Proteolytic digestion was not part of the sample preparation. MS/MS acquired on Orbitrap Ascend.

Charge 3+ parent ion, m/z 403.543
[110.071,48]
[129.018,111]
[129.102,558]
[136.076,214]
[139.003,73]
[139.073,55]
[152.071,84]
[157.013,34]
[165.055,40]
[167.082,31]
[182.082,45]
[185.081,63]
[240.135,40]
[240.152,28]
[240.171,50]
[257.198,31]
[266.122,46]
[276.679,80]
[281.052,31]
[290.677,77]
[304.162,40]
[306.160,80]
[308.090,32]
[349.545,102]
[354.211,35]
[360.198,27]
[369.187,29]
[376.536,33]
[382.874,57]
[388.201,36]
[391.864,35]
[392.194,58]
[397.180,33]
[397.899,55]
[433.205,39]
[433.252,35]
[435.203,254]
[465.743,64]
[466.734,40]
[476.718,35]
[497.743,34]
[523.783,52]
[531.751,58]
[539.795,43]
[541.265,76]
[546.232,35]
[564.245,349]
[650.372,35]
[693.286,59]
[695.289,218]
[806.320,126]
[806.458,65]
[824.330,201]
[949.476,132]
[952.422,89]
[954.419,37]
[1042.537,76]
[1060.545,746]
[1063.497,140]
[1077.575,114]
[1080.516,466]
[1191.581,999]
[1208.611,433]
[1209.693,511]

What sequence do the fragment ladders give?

A precursor at m/z 403.543 with charge 3+ means a neutral mass of 1207.607 Da.

y ions: C-terminus first, starting mass water plus a proton (19.018):
y2 306.160: +287.142 = maybe M + R, or T + W; order not shown
y3 435.203: +129.043 = E
y4 564.245: +129.042 = E
y5 695.289: +131.044 = M
y6 824.330: +129.041 = E
y7 952.422: +128.092 = K
y8 1080.516: +128.094 = K
Step from the last y ion to MH+: 128.10 = K

These singly charged ions give only part of the sequence: KKKEMEE(287.142 Da).

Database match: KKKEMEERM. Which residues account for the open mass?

287.142 Da is RM, whose residues add up to 287.142.
Its calculated mass is 1207.605 Da, and the precursor gives 1207.607.

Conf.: high, 99%
Assignments:
129.10  b2²⁺
240.17  b2-NH3
257.20  b2
306.16  y2
435.20  y3
476.72  y7²⁺
531.75  y8-H2O²⁺
546.23  y4-H2O
564.25  y4
695.29  y5
806.32  y6-H2O
824.33  y6
952.42  y7
1042.54  b8-NH3
1063.50  y8-NH3
1080.52  y8
1208.61  parent